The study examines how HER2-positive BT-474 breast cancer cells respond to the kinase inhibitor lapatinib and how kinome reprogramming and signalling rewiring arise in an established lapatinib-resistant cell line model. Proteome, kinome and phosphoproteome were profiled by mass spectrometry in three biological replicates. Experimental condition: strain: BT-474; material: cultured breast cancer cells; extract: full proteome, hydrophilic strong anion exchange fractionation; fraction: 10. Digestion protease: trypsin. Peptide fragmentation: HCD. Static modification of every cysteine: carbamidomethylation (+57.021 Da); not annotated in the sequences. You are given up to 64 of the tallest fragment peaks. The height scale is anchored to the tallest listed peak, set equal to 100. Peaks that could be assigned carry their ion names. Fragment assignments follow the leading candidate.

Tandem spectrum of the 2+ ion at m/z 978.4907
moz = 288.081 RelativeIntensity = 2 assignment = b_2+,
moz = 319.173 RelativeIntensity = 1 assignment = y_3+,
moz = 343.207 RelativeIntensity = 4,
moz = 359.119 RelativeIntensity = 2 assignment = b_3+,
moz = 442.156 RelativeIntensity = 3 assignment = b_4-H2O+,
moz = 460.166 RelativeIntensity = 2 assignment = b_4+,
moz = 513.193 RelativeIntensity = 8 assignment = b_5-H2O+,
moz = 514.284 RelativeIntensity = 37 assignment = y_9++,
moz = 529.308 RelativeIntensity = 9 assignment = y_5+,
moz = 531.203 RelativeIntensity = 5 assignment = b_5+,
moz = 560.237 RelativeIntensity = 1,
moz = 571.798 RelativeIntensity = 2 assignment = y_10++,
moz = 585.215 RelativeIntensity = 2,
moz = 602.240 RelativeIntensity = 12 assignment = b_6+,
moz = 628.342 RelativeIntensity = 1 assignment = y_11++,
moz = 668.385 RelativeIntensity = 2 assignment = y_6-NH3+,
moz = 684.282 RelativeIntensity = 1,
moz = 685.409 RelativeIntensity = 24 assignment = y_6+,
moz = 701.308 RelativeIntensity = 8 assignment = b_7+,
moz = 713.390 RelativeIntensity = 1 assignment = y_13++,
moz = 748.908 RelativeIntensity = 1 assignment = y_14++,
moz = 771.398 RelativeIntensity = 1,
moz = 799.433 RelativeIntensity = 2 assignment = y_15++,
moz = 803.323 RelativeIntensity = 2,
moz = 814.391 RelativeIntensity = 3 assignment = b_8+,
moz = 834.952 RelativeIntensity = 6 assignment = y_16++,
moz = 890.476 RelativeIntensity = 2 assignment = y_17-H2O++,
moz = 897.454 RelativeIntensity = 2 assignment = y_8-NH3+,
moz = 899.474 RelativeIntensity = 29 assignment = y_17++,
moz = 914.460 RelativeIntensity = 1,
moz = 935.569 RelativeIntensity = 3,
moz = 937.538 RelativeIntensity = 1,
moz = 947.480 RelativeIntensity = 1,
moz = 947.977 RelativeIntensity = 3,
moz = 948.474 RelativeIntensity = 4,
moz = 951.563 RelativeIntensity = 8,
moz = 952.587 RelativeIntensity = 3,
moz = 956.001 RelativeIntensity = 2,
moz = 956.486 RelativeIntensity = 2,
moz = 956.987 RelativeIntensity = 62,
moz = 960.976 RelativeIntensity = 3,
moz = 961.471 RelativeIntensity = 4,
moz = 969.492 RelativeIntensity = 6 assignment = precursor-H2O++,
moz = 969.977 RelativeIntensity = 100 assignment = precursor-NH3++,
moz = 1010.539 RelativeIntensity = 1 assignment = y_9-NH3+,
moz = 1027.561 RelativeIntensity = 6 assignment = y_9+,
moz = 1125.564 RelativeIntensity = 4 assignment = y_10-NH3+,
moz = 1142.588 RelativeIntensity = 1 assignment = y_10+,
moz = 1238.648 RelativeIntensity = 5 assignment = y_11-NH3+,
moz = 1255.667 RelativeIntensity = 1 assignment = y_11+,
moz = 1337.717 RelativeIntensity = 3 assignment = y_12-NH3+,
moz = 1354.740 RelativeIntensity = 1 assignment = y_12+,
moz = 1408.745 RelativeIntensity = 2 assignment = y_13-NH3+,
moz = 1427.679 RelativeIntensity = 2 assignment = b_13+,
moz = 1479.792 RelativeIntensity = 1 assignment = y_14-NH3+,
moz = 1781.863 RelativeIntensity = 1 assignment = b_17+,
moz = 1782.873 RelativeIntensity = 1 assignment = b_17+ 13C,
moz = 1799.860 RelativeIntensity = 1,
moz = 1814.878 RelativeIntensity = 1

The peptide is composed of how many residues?
18 residues in total.

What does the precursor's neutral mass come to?
Neutral mass: 1954.967 Da; formula: (m/z − 1.00728) × 2.

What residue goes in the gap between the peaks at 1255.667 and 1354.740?
The gap amounts to 99.073; the matching residue is valine (V) at residue mass 99.068.

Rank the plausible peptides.
(+43.01)-DEATAAVIDLNDRPIGSR
Match probability: 0.99
Competing matches: none in contention

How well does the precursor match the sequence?
Referenced to the computed m/z of 978.4927, the error is -2.0 ppm.

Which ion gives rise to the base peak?
m/z 969.977: precursor-NH3++, the whole peptide after loss of ammonia.

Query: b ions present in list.
b2, b3, b4, b5, b6, b7, b8, b13 and b17.